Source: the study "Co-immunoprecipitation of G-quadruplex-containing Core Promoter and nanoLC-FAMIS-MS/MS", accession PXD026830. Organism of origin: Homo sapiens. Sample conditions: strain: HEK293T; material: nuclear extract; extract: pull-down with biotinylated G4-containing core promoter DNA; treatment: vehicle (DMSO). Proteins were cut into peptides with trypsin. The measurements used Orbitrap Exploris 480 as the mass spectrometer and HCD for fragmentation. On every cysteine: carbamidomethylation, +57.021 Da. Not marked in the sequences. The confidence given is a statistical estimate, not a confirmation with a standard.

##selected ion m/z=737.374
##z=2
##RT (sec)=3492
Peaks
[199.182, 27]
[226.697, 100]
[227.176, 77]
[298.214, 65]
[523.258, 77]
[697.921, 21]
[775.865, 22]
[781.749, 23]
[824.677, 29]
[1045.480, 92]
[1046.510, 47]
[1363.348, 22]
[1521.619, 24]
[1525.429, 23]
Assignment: LLAMPPNETCTVK, probability 90%
Modifications: only the fixed ones; Chemical formula: C63H108N16O20S2; Theoretical neutral mass: 1472.7367 Da; Intensity explained: 52%; Bond coverage: 3 of 12; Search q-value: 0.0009; Organism: Homo sapiens; Observed mass: 1472.733 Da; Order not fixed by the main ion series: P5-K13
Peak identities:
| m/z | ion |
|---|---|
| 1045.480 | y(9) |
| 523.258 | y(9)++ |
| 227.176 | b(2) |
| 298.214 | b(3) |
| 199.182 | a(2) |